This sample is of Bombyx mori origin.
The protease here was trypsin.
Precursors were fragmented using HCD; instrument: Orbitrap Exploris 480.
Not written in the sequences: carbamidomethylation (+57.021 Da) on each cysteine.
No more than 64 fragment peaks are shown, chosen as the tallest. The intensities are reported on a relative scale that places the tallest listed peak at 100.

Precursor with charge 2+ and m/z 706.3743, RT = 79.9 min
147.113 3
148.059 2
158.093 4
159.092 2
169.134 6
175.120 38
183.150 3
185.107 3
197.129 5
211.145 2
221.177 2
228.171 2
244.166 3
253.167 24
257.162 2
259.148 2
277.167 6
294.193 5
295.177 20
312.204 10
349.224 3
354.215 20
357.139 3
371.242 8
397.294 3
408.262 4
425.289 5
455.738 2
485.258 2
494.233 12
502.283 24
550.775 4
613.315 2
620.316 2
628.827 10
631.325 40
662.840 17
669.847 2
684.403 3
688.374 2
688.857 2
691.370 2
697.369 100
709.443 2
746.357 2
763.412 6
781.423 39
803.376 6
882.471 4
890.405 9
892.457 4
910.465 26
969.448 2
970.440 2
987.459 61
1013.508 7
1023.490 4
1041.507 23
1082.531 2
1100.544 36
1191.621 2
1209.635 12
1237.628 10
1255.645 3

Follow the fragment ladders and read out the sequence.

Neutral precursor mass: 1410.734 Da, from m/z 706.3743 at charge 2+.

For the y series, read from the C-terminus and start from water plus a proton (19.018):
y1 175.120: +156.102 = R
y3 371.242: +196.122 = a gap (could be P + V, in either order)
y4 502.283: +131.041 = M
y5 631.325: +129.042 = E
y6 746.357: +115.032 = D
y7 803.376: +57.019 = G
y8 890.405: +87.029 = S
y9 987.459: +97.054 = P
y10 1100.544: +113.085 = L/I
Mass difference, last y ion to MH+: 311.20 = an unresolved gap

Take a proton (1.007) as the start and read the b series from the N-terminus:
b? 312.204: +311.197 = an unresolved gap
b? 425.289: +113.085 = L/I
b? 781.423: +356.134 = an unresolved gap
b? 910.465: +129.042 = E
b? 1041.507: +131.042 = M
b? 1237.628: +196.121 = a gap (could be P + V, in either order)
Whole peptide (MH+, less water) minus the last b ion: 156.10 = R

Partial sequence: [gap 311.197]LPSGDEM[gap 196.121]R. Read L as L or I.

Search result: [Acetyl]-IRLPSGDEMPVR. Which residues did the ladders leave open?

311.197 Da is [Acetyl]-IR, whose residues add up to 311.196.
196.121 Da is PV, whose residues add up to 196.121.
Peptide mass: 1410.729 Da (calculated).

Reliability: 0.90
Interpreted peaks:
| m/z | ion |
|---|---|
| 175.120 | y1 |
| 371.242 | y3 |
| 502.283 | y4 |
| 631.325 | y5 |
| 746.357 | y6 |
| 803.376 | y7 |
| 890.405 | y8 |
| 987.459 | y9 |
| 494.233 | y9^2 |
| 1100.544 | y10 |
| 550.775 | y10^2 |
| 628.827 | y11^2 |
| 312.204 | b2 |
| 425.289 | b3 |
| 781.423 | b7 |
| 910.465 | b8 |
| 455.738 | b8^2 |
| 1041.507 | b9 |
| 1237.628 | b11 |
| 158.093 | y1-NH3 |
| 257.162 | y2-NH3 |
| 354.215 | y3-NH3 |
| 485.258 | y4-NH3 |
| 613.315 | y5-H2O |
| 969.448 | y9-H2O |
| 970.440 | y9-NH3 |
| 1082.531 | y10-H2O |
| 620.316 | y11-NH3^2 |
| 294.193 | b2-H2O |
| 295.177 | b2-NH3 |
| 408.262 | b3-NH3 |
| 763.412 | b7-H2O |
| 892.457 | b8-H2O |
| 1023.490 | b9-H2O |
| 397.294 | a3 |
| 882.471 | a8 |
| 1013.508 | a9 |
| 1209.635 | a11 |
| 697.369 | p-H2O^2 |
| 169.134 | internal PV-CO |
| 183.150 | internal LP-CO |
| 197.129 | internal PV |
| 211.145 | internal LP |